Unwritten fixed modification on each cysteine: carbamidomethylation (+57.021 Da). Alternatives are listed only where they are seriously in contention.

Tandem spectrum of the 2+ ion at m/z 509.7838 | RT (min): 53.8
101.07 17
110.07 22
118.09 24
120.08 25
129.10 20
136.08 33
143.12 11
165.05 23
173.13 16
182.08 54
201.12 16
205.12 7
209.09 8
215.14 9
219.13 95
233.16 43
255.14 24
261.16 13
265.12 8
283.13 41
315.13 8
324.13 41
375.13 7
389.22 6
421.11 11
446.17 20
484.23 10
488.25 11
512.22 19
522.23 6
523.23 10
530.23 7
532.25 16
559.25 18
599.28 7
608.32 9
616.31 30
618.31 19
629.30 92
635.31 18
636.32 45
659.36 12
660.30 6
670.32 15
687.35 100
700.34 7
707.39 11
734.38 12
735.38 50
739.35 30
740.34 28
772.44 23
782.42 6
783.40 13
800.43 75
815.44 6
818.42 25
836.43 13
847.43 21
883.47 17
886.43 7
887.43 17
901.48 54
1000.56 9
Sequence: KIMDQAITV (0.99)
Molecular formula: C44H79N11O14S
Precursor error: +0.2 ppm
Explained intensity: 36%
Backbone bonds with an ion: 5 of 8
Source protein: Propionyl-CoA carboxylase beta chain, mitochondrial (PCCB, P05166)
Protein positions: 143-151
Measured neutral mass: 1017.553 Da
Residues whose order the peaks leave open: K1-D4
Assigned peaks: b6 = 687.35, y2 = 219.13, b7 = 800.43, b8 = 901.48, b5 = 616.31, y1 = 118.09, a7 = 772.44, MDQA internal = 446.17, immonium Q = 101.07, b8-H2O = 883.47, y2-H2O = 201.12, b6-NH3 = 670.32, b7-NH3 = 783.40, b4 = 488.25, DQA internal = 315.13, b5-NH3 = 599.28, MDQ internal = 375.13, b7-H2O = 782.42

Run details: Conditions of this sample: organism: Homo sapiens infected with Mycobacterium bovis BCG; strain: THP-1; material: macrophage-like cells (PMA-differentiated); treatment: infection with BCG-GFP; extract: HLA class I-bound peptides (W6/32 immunoprecipitation); fraction: pooled odd HPLC fractions. Digestion enzyme: none used. What were the spectra measured on? Orbitrap Fusion Lumos.